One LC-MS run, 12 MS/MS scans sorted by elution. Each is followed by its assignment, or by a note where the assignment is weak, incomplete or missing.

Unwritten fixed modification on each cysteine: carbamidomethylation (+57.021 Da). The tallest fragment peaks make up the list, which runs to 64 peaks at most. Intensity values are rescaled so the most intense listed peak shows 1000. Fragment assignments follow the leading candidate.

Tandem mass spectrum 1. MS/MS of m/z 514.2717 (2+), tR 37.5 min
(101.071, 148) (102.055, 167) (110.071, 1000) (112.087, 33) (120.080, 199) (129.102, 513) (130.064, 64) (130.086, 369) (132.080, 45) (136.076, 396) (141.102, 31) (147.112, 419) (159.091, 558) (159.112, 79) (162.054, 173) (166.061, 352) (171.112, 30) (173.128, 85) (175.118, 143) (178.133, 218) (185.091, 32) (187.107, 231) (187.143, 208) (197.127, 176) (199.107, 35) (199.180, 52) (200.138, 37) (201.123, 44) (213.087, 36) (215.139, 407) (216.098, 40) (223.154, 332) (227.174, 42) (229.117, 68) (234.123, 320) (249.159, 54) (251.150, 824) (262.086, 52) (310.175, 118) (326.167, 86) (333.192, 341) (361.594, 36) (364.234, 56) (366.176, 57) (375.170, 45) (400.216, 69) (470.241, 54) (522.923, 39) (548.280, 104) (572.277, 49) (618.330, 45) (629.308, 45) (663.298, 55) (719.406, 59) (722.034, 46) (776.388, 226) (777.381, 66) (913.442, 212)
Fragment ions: 101.071 Q immonium, 110.071 H immonium, 129.102 y1-18, 130.086 y1-17, 147.112 y1, 159.091 W immonium, 201.123 int LD-28, 216.098 int SQ, 223.154 a2, 229.117 int LD, 251.150 b2, 333.192 y2, 364.234 b3, 366.176 int HLD, 548.280 y4, 663.298 y5, 776.388 y6, 913.442 y7
Peptide call: LHLDSQWK via the M+1 peak
Assignment confidence: almost certain
Alternatives: none

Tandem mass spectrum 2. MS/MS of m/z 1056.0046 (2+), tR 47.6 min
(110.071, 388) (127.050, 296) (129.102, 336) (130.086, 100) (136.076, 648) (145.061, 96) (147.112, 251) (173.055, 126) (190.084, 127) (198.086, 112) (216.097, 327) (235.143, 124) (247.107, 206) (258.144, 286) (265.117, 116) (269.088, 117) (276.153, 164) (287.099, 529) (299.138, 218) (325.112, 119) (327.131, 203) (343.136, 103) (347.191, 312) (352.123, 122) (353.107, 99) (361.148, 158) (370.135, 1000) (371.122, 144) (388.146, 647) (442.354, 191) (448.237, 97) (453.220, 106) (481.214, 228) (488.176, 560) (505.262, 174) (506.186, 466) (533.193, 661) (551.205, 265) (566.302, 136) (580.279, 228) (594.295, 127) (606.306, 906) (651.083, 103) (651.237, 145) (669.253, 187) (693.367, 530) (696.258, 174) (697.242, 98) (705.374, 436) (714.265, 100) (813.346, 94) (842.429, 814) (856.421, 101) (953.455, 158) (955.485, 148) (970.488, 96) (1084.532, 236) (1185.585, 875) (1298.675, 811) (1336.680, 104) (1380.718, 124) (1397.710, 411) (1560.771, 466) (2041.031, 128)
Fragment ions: 110.071 H immonium, 129.102 y1-18, 130.086 y1-17, 136.076 Y immonium, 145.061 a2, 147.112 y1, 173.055 b2, 198.086 int NT-18, 216.097 int NT, 247.107 int TY-18, 258.144 y2-18, 265.117 int TY, 269.088 b3-18, 276.153 y2, 287.099 b3, 299.138 int YY-28, 327.131 int YY, 347.191 y3, 370.135 b4-18, 371.122 b4-17, 388.146 b4, 448.237 y4, 481.214 int TNQH, 505.262 y5, 533.193 b5-18, 551.205 b5, 606.306 y6, 696.258 b6-18, 697.242 b6-17, 705.374 y7, 714.265 b6, 813.346 b7, 842.429 y8, 953.455 y9-17, 970.488 y9, 1084.532 y10, 1185.585 y11, 1298.675 y12, 1380.718 y13-17, 1397.710 y13, 1560.771 y14
Peptide call: N(deam)GNTYYVLTNQHVTGTAEK
Assignment confidence: highly likely
Alternatives: none

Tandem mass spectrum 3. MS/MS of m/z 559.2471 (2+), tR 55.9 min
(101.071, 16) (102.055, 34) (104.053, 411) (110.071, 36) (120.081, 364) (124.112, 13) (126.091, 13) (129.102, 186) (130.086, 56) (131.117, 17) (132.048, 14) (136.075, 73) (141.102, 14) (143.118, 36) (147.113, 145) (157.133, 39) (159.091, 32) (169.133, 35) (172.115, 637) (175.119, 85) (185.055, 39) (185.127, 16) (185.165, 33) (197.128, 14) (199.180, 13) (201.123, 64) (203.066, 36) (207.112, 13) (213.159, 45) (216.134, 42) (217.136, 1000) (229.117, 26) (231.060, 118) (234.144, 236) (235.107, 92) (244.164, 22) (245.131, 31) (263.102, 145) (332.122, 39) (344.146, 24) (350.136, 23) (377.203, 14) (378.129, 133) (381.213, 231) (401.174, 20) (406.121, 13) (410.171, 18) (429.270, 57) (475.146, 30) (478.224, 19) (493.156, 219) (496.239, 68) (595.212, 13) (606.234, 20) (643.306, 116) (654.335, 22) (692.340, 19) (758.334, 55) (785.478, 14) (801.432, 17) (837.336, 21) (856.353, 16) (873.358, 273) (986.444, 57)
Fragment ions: 104.053 M immonium, 120.081 F immonium, 129.102 y1-18, 130.086 y1-17, 147.113 y1, 201.123 int ID-28, 203.066 int DD-28, 207.112 int FS-28, 216.134 y2-18, 217.136 a2, 229.117 int ID, 231.060 int DD, 234.144 y2, 235.107 int FS, 245.131 b2, 263.102 int DF, 332.122 int DFS-18, 344.146 int IDD, 350.136 int DFS, 378.129 int DDF, 381.213 y3, 410.171 int FDF, 478.224 y4-18, 493.156 int DDFD, 496.239 y4, 643.306 y5, 758.334 y6, 873.358 y7, 986.444 y8
Peptide call: MIDDFDFSK
Assignment confidence: almost certain
Alternatives: none

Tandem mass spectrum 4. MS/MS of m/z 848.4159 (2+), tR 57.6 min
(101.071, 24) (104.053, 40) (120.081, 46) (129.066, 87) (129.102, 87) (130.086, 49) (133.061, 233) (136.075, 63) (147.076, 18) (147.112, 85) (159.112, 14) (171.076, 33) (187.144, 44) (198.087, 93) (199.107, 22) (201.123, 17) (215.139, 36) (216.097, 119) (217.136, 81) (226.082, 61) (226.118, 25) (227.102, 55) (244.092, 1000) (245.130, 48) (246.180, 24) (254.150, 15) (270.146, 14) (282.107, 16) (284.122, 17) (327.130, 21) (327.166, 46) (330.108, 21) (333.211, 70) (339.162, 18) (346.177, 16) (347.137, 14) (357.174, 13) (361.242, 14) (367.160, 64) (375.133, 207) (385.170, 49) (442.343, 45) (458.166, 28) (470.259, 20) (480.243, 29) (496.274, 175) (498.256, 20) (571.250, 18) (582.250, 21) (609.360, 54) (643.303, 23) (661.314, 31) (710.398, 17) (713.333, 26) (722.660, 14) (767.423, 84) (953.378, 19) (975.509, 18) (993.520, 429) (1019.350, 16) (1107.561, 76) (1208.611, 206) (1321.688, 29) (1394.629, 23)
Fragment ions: 101.071 Q immonium, 104.053 M immonium, 129.102 y1-18, 130.086 y1-17, 136.075 Y immonium, 147.112 y1, 187.144 int IT-28, 199.107 int PE-28, 215.139 int IT, 216.097 a2, 217.136 int MI-28, 226.082 b2-18, 227.102 int PE, 244.092 b2, 245.130 int MI, 246.180 y2, 284.122 int PEG, 333.211 y3, 346.177 int MIT, 347.137 a3, 375.133 b3, 385.170 int PEGT, 496.274 y4, 498.256 int PEGTI, 571.250 b5-18, 609.360 y5, 661.314 int PEGTIY, 710.398 y6, 767.423 y7, 975.509 y9-18, 993.520 y9, 1107.561 y10, 1208.611 y11, 1321.688 y12
Peptide call: N(deam)QMITNPEGTIYSVK
Assignment confidence: highly likely
Alternatives: NQ(deam)MITNPEGTIYSVK (less likely)
Too few site-determining ions to place the modification firmly.

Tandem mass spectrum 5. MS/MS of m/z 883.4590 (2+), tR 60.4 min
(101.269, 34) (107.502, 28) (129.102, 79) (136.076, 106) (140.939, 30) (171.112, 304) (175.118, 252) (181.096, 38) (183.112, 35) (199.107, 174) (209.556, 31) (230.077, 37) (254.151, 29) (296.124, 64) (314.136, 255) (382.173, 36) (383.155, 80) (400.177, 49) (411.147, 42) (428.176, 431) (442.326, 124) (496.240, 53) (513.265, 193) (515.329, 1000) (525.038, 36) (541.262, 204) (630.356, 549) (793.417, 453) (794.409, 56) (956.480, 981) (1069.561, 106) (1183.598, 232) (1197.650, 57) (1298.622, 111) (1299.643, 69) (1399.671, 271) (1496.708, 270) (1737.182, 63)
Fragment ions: 136.076 Y immonium, 171.112 b2, 175.118 y1, 181.096 int PT-18, 199.107 int PT, 230.077 int DN, 254.151 int GVP, 296.124 int PTD-18, 314.136 int PTD, 428.176 int PTDN, 515.329 y5, 541.262 int PTDNI, 630.356 y6, 793.417 y7, 956.480 y8, 1069.561 y9, 1183.598 y10, 1298.622 y11, 1399.671 y12
Peptide call: IGVPTDNIYYN(deam)GALVR
Assignment confidence: almost certain
Alternatives: none

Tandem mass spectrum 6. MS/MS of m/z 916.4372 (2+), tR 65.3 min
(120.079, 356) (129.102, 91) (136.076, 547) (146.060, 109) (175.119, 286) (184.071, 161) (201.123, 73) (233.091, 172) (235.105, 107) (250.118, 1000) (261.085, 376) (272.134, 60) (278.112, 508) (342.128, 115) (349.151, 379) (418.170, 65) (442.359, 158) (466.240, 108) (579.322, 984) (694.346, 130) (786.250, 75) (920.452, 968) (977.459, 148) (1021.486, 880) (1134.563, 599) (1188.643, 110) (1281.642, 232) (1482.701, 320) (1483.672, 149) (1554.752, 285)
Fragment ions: 120.079 F immonium, 136.076 Y immonium, 175.119 y1, 235.105 int YA, 250.118 a2, 261.085 b2-17, 278.112 b2, 342.128 int PED, 349.151 b3, 466.240 y4, 579.322 y5, 694.346 y6, 920.452 y8, 1021.486 y9, 1134.563 y10, 1281.642 y11, 1482.701 y14
Peptide call: NYAGGSFITPEDIGSFR via the M+1 peak
Assignment confidence: almost certain
Alternatives: none

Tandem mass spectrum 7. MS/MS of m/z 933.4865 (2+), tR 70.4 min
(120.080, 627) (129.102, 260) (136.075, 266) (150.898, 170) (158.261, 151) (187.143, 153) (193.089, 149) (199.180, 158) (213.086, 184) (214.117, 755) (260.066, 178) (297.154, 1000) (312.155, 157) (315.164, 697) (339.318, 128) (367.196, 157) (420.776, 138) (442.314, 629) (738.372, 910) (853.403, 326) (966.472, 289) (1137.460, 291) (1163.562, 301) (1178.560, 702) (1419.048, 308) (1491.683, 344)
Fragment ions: 120.080 F immonium, 129.102 y1-18, 136.075 Y immonium, 213.086 int PD, 214.117 b2, 297.154 b3-18, 315.164 b3, 367.196 y3, 738.372 y7, 853.403 y8, 1178.560 y11
Peptide call: VNTLIFPDLN(deam)SGNIGYK
Assignment confidence: highly likely
Alternatives: none

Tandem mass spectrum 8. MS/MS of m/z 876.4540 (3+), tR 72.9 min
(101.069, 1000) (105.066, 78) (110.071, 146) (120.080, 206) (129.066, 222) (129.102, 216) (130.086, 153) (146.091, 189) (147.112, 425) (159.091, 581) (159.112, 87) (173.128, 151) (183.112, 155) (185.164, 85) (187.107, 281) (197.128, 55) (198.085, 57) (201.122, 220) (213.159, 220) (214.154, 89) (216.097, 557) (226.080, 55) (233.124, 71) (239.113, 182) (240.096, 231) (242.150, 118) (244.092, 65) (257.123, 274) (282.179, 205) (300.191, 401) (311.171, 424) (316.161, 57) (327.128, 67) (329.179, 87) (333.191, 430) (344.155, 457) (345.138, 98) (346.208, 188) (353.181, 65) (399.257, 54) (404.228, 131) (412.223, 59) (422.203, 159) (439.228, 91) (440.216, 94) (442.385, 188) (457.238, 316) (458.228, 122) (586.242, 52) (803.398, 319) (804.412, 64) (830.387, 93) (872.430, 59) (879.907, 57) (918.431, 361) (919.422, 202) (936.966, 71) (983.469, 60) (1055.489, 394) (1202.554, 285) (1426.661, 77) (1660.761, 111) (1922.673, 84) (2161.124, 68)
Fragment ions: 110.071 H immonium, 120.080 F immonium, 129.102 y1-18, 130.086 y1-17, 147.112 y1, 159.091 W immonium, 159.112 int SV-28, 173.128 a2, 183.112 b2-18, 185.164 int VI-28, 187.107 int SV, 198.085 int SQ-18, 201.122 b2, 213.159 int VI, 214.154 int QI-28, 216.097 int SQ, 226.080 int NE-18, 242.150 int QI, 244.092 int NE, 257.123 int QQ, 282.179 int ISV-18, 300.191 int ISV, 311.171 b3-18, 316.161 y2-17, 327.128 int TNE-18, 329.179 b3, 333.191 y2, 344.155 int SQQ, 345.138 int TNE, 399.257 int SVIV, 404.228 y3, 439.228 b4-18, 440.216 b4-17, 457.238 b4, 803.398 y7, 830.387 y14(2+), 918.431 y8, 1055.489 y9, 1202.554 y10, 1426.661 y12-18
Peptide call: ISQQISVIVTNELFHN(deam)GNVEAWK
Assignment confidence: almost certain
Alternatives: none

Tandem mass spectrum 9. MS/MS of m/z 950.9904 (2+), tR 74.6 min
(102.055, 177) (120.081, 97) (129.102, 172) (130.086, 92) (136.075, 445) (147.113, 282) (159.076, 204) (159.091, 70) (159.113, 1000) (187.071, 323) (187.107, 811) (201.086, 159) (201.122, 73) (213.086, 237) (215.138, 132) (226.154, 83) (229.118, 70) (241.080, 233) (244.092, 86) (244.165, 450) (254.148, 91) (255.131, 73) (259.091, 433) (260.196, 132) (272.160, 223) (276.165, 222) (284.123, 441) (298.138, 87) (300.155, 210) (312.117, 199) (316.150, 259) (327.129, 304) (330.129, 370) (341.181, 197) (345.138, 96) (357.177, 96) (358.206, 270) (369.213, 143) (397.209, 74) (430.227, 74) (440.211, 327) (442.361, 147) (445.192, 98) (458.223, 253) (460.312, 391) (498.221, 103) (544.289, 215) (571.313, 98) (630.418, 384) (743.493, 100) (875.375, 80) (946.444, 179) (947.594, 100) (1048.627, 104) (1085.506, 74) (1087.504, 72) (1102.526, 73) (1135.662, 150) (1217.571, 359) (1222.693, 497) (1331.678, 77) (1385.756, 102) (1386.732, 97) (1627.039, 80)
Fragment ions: 102.055 E immonium, 120.081 F immonium, 129.102 y1-18, 130.086 y1-17, 136.075 Y immonium, 147.113 y1, 159.113 a2, 187.107 b2, 260.196 y2, 298.138 b3-18, 312.117 int EEA-18, 316.150 b3, 330.129 int EEA, 445.192 b4, 460.312 y4, 498.221 b5-18, 630.418 y6, 743.493 y7, 947.594 y9, 1048.627 y10, 1135.662 y11, 1222.693 y12, 1385.756 y13
Peptide call: SVEEAYSSTGFIGLSLLK
Assignment confidence: highly likely
Alternatives: none

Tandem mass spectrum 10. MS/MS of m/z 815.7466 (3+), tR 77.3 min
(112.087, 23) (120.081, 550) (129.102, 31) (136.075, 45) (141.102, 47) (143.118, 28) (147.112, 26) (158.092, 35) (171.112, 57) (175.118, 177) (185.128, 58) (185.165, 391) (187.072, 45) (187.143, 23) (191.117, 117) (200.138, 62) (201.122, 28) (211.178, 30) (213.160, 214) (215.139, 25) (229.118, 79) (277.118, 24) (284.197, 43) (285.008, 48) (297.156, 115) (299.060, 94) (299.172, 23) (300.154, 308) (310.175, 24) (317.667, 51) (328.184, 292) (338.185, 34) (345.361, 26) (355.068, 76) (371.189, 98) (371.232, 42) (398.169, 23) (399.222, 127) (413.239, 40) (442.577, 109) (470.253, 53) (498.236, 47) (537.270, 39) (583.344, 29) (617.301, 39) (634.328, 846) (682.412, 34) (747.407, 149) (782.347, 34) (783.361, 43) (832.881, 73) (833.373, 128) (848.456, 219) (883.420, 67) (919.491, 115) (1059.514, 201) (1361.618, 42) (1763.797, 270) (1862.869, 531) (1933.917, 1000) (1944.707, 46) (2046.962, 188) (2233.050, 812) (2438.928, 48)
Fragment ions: 112.087 R-17 immonium, 120.081 F immonium, 136.075 Y immonium, 143.118 int AV-28, 158.092 y1-17, 171.112 int AV, 175.118 y1, 185.128 int AL, 185.165 a2, 187.072 int DA, 187.143 int TL-28, 201.122 int VT, 213.160 b2, 215.139 int TL, 229.118 int LD, 284.197 int LAV, 297.156 int PAQ, 300.154 int LDA, 310.175 b3-18, 317.667 y5(2+), 328.184 b3, 338.185 y2, 371.189 int DALA, 399.222 b4, 413.239 int LDAL, 537.270 y4, 583.344 b6, 617.301 y5-17, 634.328 y5, 682.412 b7, 747.407 y6, 782.347 y14(2+), 832.881 y15(2+), 848.456 y7, 919.491 y8, 1059.514 y20(2+), 1763.797 y16, 1862.869 y17, 1933.917 y18, 2046.962 y19, 2233.050 y21
Peptide call: VLDALAVVTGDESSFATLPAQYR with a sodium ion in place of a proton (+21.982 Da) (unlocalised)
Assignment confidence: highly likely
Alternatives: none

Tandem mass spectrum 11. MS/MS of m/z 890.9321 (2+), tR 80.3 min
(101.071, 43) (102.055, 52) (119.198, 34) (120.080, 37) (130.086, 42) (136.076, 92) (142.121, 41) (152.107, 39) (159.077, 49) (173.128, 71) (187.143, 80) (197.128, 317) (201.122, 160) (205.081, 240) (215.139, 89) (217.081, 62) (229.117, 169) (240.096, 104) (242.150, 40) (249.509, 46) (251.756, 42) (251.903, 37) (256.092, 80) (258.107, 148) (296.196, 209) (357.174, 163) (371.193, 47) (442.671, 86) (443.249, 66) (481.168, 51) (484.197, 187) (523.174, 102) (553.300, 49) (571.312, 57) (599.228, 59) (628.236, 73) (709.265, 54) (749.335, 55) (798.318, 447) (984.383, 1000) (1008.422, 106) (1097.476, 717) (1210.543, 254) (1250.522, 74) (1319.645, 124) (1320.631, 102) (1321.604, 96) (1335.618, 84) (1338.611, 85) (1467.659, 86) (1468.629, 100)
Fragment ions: 101.071 Q immonium, 102.055 E immonium, 159.077 int GT, 173.128 int TV-28, 187.143 a2, 197.128 b2-18, 201.122 int TV, 205.081 y2, 215.139 b2, 217.081 int TD, 229.117 int VE, 240.096 int EQ-18, 242.150 int QL, 258.107 int EQ, 296.196 b3-18, 357.174 int VEQ, 371.193 int EQL, 443.249 b4, 553.300 b5-18, 571.312 b5, 599.228 y6, 798.318 y9, 984.383 y11, 1097.476 y12, 1210.543 y13, 1319.645 b13, 1321.604 y14-17, 1338.611 y14, 1467.659 y15
Peptide call: LTVEQLLGEGAADVGTDA, carrying a sodium ion in place of a proton (+21.982 Da) at an undetermined site
Assignment confidence: highly likely
Alternatives: none

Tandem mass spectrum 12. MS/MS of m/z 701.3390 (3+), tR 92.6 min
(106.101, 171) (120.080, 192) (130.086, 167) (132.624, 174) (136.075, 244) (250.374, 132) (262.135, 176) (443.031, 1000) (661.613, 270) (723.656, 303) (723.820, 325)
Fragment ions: 130.086 y1-17, 136.075 Y immonium, 262.135 y2
Peptide call: N(deam)GVTWTITLTAYAAEMGGDK via the M+2 peak
Assignment confidence: less likely
Alternatives: none

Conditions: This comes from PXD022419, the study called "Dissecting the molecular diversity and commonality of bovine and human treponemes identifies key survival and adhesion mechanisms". Proteolysis: trypsin. The peptides were measured on Q Exactive.